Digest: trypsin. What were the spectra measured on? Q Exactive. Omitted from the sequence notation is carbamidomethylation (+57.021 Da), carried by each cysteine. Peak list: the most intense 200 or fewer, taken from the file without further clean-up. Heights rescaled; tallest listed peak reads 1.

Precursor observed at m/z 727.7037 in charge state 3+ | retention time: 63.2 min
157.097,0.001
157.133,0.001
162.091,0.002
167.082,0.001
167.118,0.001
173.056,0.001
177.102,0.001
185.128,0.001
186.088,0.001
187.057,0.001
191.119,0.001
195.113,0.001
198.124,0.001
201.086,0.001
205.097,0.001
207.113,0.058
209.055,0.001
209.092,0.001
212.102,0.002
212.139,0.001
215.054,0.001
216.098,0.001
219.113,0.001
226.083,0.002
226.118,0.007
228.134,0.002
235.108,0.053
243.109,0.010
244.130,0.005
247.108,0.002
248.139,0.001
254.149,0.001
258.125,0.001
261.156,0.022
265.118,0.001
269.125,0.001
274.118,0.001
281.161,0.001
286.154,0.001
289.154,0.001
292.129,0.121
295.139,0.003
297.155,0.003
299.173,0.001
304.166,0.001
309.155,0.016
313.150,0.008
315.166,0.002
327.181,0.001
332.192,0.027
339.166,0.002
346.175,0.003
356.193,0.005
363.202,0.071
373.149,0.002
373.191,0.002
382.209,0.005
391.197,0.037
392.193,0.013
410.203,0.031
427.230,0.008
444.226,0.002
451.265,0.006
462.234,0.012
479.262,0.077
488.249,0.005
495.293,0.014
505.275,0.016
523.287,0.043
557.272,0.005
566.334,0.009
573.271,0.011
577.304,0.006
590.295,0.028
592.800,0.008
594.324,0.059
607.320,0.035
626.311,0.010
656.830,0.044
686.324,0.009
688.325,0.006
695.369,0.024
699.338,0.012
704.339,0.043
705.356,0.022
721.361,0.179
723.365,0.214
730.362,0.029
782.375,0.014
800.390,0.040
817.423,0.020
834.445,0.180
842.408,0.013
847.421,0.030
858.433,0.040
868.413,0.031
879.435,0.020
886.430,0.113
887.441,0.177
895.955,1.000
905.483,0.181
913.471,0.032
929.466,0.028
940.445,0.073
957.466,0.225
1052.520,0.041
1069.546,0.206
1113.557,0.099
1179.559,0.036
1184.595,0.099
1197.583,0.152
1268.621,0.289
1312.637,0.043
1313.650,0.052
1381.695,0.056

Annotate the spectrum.
157.097 (int. GV), 157.133 (int. LA-CO), 167.118 (int. PP-CO), 177.102 (int. FG-CO), 185.128 (int. LA), 186.088 (int. AN), 191.119 (int. FA-CO), 195.113 (int. PP), 201.086 (int. AE), 205.097 (int. FG), 207.113 (a2+), 212.102 (int. PN), 216.098 (int. NT), 219.113 (int. FA), 228.134 (int. LN), 235.108 (b2+), 243.109 (int. NQ), 244.130 (y2-NH3+), 254.149 (int. GVP), 261.156 (y2+), 274.118 (b3-H2O+), 292.129 (b3+), 295.139 (int. PNT-H2O), 299.173 (int. ALN), 304.166 (y5++), 309.155 (int. PPN), 313.150 (int. PNT), 315.166 (y3-NH3+), 332.192 (y3+), 356.193 (int. LNQ), 363.202 (a4+), 373.191 (b4-H2O+), 391.197 (b4+), 410.203 (int. PPNT), 427.230 (int. ALNQ), 462.234 (y4-NH3+), 479.262 (y4+), 488.249 (b5+), 523.287 (int. PPNTL), 590.295 (y5-NH3+), 594.324 (int. PPNTLA), 607.320 (y5+), 626.311 (y11-NH3++), 699.338 (b7+), 704.339 (y6-NH3+), 721.361 (y6+), 782.375 (b8-H2O+), 800.390 (b8+), 817.423 (y7-NH3+), 834.445 (y7+), 847.421 (y15++), 887.441 (y16-NH3++), 895.955 (y16++), 905.483 (y8+), 913.471 (b9+), 1113.557 (b11+), 1197.583 (y10+), 1268.621 (y11+), 1381.695 (y12+)

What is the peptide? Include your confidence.
* SFGVPPNTLAEYALNQFANK - 0.99

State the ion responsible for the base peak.
Peak m/z 895.955 -> y16++: the last 16 residues (PPNTLAEYALNQFANK), charge 2+.